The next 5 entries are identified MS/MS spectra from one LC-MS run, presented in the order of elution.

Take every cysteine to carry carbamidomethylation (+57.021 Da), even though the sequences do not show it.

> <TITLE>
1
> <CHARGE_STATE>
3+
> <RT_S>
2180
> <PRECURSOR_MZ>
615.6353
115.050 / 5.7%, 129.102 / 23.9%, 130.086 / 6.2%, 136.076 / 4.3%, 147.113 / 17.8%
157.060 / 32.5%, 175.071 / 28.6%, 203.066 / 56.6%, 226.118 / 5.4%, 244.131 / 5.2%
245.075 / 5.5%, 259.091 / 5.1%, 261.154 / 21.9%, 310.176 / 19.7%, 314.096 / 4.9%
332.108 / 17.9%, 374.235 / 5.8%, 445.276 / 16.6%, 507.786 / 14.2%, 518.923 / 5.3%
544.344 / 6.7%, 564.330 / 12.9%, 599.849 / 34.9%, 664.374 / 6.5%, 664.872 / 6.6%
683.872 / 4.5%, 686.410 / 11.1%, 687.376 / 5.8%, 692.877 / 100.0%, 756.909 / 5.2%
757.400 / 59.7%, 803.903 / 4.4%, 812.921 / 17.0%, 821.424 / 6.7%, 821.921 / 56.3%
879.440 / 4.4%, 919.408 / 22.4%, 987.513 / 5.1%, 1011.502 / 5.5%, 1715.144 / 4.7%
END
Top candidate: SDEEGQ[+0.9840]ALRGDAAVALNK
Est. probability: 99%
Calculated monoisotopic mass: 1843.8912 Da
Species: Homo sapiens
Residues the ladder does not order: R9-D11
Peak identities: y14(2+) = 692.88, y15(2+) = 757.40, b2 = 203.07, y16(2+) = 821.92, y12(2+) = 599.85, a2 = 175.07, y1-18 = 129.10, y2 = 261.15, b3 = 332.11, y1 = 147.11, y16-18(2+) = 812.92, y4 = 445.28, y10(2+) = 507.79, y11(2+) = 564.33, y7 = 686.41, y5 = 544.34, y13(2+) isotope = 664.87, y13(2+) = 664.37, y1-17 = 130.09, y3 = 374.24, internal DE = 245.08, y2-17 = 244.13, internal EE = 259.09, b3-18 = 314.10, y14-18(2+) = 683.87, y17(2+) = 879.44

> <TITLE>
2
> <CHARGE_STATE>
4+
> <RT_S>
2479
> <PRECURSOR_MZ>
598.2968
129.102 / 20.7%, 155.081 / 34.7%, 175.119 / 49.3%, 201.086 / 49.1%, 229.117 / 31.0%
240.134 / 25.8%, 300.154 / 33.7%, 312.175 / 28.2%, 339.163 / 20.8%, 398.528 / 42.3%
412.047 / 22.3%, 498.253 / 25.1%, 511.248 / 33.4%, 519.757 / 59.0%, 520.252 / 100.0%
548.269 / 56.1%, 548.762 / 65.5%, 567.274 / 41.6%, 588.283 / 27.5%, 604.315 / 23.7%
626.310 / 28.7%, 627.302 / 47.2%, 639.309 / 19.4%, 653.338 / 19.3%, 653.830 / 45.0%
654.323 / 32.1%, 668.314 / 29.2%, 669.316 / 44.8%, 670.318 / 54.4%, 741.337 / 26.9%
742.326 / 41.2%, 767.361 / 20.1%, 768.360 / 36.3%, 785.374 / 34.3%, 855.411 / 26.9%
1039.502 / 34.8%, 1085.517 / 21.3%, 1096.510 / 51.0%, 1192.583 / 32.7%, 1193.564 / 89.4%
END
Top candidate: EKAEAQQVEALPGPSLDQ[+0.9840]WHR
Est. probability: 99%
Calculated monoisotopic mass: 2389.1662 Da
Species: Homo sapiens
Residues the ladder does not order: E1-Q7, V8-A10, P14-S15
Peak identities: y8(2+) = 520.25, y10 = 1193.56, y9(2+) = 548.76, y9 = 1096.51, y1 = 175.12, internal AE = 201.09, y4 = 627.30, y11(2+) = 653.83, y10(3+) = 398.53, internal PGPSLD = 567.27, y5 = 742.33, b7-17 = 768.36, y8 = 1039.50, internal PG = 155.08, b7 = 785.37, internal VEA = 300.15, b5-18 = 511.25, internal VE = 229.12, y2 = 312.18, y10-18(2+) = 588.28, y6 = 855.41, b2-18 = 240.13, y3 = 498.25, internal PGPS = 339.16, b7-18 = 767.36, b6-18 = 639.31

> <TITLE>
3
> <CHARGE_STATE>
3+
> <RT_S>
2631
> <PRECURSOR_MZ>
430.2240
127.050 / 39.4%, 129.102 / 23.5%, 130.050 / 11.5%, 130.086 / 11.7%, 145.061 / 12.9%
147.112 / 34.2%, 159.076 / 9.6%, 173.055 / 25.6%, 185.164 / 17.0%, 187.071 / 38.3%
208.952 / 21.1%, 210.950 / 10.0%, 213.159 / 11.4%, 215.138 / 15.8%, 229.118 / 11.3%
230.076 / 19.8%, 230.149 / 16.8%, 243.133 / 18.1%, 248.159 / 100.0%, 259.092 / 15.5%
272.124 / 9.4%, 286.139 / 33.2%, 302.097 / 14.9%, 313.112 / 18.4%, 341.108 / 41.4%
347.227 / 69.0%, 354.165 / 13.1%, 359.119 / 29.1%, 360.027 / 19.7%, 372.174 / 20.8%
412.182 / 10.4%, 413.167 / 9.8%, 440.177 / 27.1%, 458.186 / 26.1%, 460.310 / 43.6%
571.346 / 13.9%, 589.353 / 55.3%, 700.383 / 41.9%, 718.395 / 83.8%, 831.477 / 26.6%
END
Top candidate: GDGEVLEEIVTK
Est. probability: 99%
Calculated monoisotopic mass: 1287.6558 Da
Species: Homo sapiens
Residues the ladder does not order: G1-D2
Peak identities: y2 = 248.16, y6 = 718.40, y3 = 347.23, y5 = 589.35, y4 = 460.31, y6-18 = 700.38, b4-18 = 341.11, internal GE = 187.07, y1 = 147.11, internal GEV = 286.14, b4 = 359.12, b5-18 = 440.18, y7 = 831.48, b5 = 458.19, b2 = 173.06, y1-18 = 129.10, internal LEE = 372.17, b3 = 230.08, internal LE = 243.13, internal VL-28 = 185.16, y2-18 = 230.15, internal LE-28 = 215.14, internal EE = 259.09, internal DGE = 302.10, y5-18 = 571.35, internal LEE-18 = 354.17, a2 = 145.06, y1-17 = 130.09, internal VL = 213.16, internal EV = 229.12, internal GE-28 = 159.08

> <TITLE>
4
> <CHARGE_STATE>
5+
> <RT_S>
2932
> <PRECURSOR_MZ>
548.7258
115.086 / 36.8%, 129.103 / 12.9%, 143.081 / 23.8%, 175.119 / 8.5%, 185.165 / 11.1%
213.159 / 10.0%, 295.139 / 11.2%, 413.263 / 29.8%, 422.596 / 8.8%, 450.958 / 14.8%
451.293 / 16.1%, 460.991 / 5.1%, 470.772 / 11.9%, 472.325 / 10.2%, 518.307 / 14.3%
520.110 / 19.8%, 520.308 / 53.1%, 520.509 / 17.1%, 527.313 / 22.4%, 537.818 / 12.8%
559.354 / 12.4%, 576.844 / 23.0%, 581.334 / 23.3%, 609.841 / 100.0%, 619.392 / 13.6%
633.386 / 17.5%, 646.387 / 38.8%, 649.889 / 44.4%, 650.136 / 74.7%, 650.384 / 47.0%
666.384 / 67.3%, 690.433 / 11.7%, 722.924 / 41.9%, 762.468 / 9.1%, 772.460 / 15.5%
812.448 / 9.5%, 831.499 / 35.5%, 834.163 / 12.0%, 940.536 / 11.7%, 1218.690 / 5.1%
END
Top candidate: AAPSQPRVFKLVLLGSGSVGKSSLALR picked at isotope +1
Est. probability: 90%
Calculated monoisotopic mass: 2737.5967 Da
Species: Homo sapiens
Residues the ladder does not order: P3-L11, G17-V19, G20-K21, L24-L26
Peak identities: y13(2+) = 609.84, y14(2+) = 666.38, y25(5+) isotope = 520.31, y15(2+) = 722.92, y6 = 646.39, a2 = 115.09, y8 = 831.50, b2 = 143.08, y12(2+) = 581.33, y25(5+) = 520.11, y25(5+) 2nd isotope = 520.51, y16(2+) = 772.46, y11(2+) = 537.82, y5 = 559.35, internal LV-28 = 185.17, y4 = 472.33, internal LV = 213.16, y1 = 175.12, y13 = 1218.69

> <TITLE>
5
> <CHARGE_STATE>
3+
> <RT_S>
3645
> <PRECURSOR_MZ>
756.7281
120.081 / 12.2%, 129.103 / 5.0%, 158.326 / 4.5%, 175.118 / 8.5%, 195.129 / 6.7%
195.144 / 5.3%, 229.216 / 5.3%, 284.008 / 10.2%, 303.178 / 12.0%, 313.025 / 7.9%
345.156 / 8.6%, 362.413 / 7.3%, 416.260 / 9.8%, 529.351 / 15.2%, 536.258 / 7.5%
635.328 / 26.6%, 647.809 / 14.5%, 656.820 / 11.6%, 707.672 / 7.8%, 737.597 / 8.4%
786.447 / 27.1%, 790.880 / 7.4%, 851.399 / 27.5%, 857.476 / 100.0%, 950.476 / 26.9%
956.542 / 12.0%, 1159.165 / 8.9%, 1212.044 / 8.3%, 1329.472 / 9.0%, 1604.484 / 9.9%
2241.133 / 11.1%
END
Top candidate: [+43.0058]-LNHQVSEVFNTVAQELLQR
Est. probability: 99%
Calculated monoisotopic mass: 2267.1658 Da
Species: Homo sapiens
Residues the ladder does not order: L1-Q4, S6-E7, F9-T11, Q14-E15
Peak identities: y7 = 857.48, b7 = 851.40, y6 = 786.45, b8 = 950.48, b5 = 635.33, y4 = 529.35, b11-18(2+) = 647.81, immonium F = 120.08, y2 = 303.18, y8 = 956.54, b11(2+) = 656.82, y3 = 416.26, y1 = 175.12, b4 = 536.26, a1 = 129.10

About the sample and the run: Sample species: Homo sapiens. The peptides result from digestion with trypsin. The technique used to fragment the peptides was HCD.